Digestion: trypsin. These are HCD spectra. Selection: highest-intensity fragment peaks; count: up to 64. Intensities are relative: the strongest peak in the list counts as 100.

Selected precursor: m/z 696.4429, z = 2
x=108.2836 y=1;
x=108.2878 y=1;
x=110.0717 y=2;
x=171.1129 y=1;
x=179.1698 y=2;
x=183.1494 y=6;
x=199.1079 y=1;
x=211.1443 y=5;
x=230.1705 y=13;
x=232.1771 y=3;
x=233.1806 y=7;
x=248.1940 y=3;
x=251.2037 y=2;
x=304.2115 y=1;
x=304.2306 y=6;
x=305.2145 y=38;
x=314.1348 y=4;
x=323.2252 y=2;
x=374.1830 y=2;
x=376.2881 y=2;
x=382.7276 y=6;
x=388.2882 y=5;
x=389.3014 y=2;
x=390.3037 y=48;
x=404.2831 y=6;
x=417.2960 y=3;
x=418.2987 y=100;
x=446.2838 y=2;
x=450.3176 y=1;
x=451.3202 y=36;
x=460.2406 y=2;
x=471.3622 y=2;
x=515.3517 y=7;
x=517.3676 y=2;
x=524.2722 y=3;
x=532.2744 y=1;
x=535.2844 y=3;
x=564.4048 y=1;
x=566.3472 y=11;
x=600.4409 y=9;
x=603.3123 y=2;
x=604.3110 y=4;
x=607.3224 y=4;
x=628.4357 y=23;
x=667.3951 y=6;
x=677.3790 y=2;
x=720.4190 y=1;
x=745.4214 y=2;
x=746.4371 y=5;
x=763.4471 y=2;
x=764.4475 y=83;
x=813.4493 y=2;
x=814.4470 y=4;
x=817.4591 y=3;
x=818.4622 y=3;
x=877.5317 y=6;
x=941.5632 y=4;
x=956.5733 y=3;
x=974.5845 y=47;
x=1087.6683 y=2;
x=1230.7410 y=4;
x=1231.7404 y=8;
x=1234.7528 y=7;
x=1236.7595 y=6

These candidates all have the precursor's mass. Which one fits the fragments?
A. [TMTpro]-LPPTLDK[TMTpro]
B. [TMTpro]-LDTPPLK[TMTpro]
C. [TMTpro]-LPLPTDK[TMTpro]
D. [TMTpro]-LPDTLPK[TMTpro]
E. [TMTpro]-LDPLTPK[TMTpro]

C, sequence [TMTpro]-LPLPTDK[TMTpro]. Matching the b and y ions to the spectrum gives 7 for A, 5 for B, 11 for C, 6 for D and 4 for E.

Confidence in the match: 0.99
Peaks accounted for:
451.3202  y1 +K[TMTpro]
566.3472  y2 +D
667.3951  y3 +T
764.4475  y4 +P
382.7276  y4(2+)
877.5317  y5 +L
974.5845  y6 +P
418.2987  b1 +[TMTpro]-L
515.3517  b2 +P
628.4357  b3 +L
941.5632  b6 +PTD
746.4371  y4-H2O
956.5733  y6-H2O
390.3037  a1
600.4409  a3
171.1129  internal PT-CO
183.1494  internal PL-CO
199.1079  internal PT
211.1443  internal PL
314.1348  internal PTD
524.2722  internal PLPTD
305.2145  intact tag